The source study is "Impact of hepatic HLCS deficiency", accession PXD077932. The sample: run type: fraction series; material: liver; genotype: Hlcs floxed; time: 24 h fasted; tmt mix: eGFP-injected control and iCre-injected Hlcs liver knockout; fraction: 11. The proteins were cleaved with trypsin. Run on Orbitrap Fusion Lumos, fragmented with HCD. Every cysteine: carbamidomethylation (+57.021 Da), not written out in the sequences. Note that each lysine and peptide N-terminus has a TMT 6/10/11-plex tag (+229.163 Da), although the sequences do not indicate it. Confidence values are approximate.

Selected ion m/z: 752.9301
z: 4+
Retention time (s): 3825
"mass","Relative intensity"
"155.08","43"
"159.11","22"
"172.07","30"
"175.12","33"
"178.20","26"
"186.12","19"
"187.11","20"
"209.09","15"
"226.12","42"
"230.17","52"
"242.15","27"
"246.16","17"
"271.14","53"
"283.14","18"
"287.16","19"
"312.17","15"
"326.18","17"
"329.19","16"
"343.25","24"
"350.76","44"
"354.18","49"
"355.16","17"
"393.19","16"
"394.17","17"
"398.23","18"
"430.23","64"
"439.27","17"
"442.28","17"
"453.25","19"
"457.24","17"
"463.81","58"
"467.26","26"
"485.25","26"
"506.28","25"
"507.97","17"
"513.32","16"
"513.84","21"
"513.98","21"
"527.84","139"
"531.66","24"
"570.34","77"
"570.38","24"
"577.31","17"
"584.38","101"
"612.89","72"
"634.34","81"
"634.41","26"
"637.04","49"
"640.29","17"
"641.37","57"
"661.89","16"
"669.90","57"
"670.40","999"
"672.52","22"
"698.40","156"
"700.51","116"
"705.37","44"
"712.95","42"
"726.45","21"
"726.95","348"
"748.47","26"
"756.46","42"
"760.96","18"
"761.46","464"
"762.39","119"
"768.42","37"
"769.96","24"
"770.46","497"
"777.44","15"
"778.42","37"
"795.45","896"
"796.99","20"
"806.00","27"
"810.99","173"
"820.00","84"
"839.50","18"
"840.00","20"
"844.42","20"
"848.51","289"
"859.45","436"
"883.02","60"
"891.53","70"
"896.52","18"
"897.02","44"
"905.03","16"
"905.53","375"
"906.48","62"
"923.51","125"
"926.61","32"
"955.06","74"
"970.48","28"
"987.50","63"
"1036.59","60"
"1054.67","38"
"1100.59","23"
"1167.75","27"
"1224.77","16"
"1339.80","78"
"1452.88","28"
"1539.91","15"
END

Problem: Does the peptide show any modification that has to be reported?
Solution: Yep: oxidation on M23.

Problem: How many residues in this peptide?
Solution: It contains 25 residues.

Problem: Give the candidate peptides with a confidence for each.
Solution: LKPEQLGDISVGNVLQPGAGAIM[Oxidation]AR (0.99)

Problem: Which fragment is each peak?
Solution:
- internal PG, 155.08
- internal SV-CO, 159.11
- internal GN, 172.07
- y1, 175.12
- internal SV, 187.11
- internal QP, 226.12
- cleaved tag, 230.17
- internal QL, 242.15
- y2, 246.16
- internal VGN, 271.14
- internal QPG, 283.14
- y3-CH4SO, 329.19
- b1, 343.25
- b2++, 350.76
- internal QPGA, 354.18
- internal PEQ, 355.16
- y3, 393.19
- y9-CH4SO++, 398.23
- y9++, 430.23
- y4-CH4SO, 442.28
- b4++, 463.81
- internal PGAGAI, 467.26
- y4, 506.28
- y5-CH4SO, 513.32
- b5++, 527.84
- y6-CH4SO, 570.34
- y5, 577.31
- b6++, 584.38
- b7++, 612.89
- y6, 634.34
- internal PEQLGD, 640.29
- y7-CH4SO, 641.37
- b8-NH3++, 661.89
- b8++, 670.40
- a2, 672.52
- y8-CH4SO, 698.40
- b2, 700.51
- y7, 705.37
- b9++, 726.95
- b10-H2O++, 761.46
- y8, 762.39
- b10++, 770.46
- y9-CH4SO, 795.45
- b11-H2O++, 810.99
- b11++, 820.00
- b12-H2O++, 839.50
- b12-H2O++ isotope, 840.00
- b12++, 848.51
- y9, 859.45
- b13-H2O++, 896.52
- b13-NH3++, 897.02
- b13++, 905.53
- y10-CH4SO, 923.51
- b4, 926.61
- b14++, 955.06
- y10-NH3, 970.48
- y10, 987.50
- y11-CH4SO, 1036.59
- b5, 1054.67
- y11, 1100.59
- b6, 1167.75
- b7, 1224.77
- b8, 1339.80
- b9, 1452.88
- b10, 1539.91